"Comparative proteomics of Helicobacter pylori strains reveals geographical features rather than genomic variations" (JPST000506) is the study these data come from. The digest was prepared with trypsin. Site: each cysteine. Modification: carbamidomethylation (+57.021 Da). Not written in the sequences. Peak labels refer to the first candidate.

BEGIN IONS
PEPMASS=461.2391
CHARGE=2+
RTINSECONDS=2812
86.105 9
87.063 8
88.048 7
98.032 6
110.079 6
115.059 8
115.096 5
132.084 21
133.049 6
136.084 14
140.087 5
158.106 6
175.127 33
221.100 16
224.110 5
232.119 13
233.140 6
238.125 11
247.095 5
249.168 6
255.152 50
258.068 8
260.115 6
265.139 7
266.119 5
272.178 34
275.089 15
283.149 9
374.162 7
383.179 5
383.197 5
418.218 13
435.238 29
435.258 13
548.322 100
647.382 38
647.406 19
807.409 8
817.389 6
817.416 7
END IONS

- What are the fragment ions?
  435.238 is y3, 548.322 is y4, 647.382 is y5, 807.409 is y6

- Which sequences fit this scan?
  - NCVLYPR (95%)